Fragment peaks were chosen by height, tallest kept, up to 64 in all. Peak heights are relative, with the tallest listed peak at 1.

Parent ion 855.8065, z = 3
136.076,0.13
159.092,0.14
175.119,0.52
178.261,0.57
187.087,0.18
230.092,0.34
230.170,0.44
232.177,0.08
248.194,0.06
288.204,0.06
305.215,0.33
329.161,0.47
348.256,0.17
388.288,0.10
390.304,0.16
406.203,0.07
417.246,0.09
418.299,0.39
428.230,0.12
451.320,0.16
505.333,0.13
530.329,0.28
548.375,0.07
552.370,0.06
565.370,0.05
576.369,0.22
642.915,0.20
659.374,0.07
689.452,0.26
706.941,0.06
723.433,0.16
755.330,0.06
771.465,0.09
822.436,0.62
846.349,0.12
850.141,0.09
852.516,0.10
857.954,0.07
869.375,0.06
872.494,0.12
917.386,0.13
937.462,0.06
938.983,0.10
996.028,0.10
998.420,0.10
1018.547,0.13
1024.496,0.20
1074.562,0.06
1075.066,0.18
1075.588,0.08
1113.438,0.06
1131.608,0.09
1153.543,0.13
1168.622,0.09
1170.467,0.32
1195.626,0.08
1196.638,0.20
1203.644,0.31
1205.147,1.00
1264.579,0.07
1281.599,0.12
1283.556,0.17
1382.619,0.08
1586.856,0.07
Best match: (+304.21)-LSALYK(+304.21)QESDYEILER
Confidence: very strong, 99%
Molecular formula: C103[13C]14H187N23[15N]4O36
Calculated monoisotopic mass: 2564.3983 Da
Matched intensity: 41%
Source protein: Isoleucine--tRNA ligase, cytoplasmic (Iars1, Q8BU30)
Position in protein: 263-278
Species: Mus musculus
Observed mass: 2564.398 Da
Residues the ladder does not order: L14-E15
Fragment annotation: {"175.119": "y1", "417.246": "y3", "530.329": "y4", "659.374": "y5", "822.436": "y6", "937.462": "y7", "1024.496": "y8", "1153.543": "y9", "1281.599": "y10", "938.983": "y12^2+", "1074.562": "y15^2+", "418.299": "b1", "505.333": "b2", "576.369": "b3", "689.452": "b4", "852.516": "b5", "642.915": "b6^2+", "706.941": "b7^2+", "771.465": "b8^2+", "872.494": "b10^2+", "1018.547": "b12^2+", "1264.579": "y10-NH3", "390.304": "a1", "548.375": "a3", "136.076": "immonium Y", "305.215": "whole tag"}

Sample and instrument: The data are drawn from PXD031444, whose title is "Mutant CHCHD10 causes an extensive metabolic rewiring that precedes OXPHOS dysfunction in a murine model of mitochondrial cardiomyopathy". Organism(s): Mus musculus. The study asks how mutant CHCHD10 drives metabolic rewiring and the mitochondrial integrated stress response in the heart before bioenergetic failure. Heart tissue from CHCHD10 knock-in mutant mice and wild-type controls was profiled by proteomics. Digestion protease: trypsin. These are HCD spectra acquired on Orbitrap Fusion Lumos.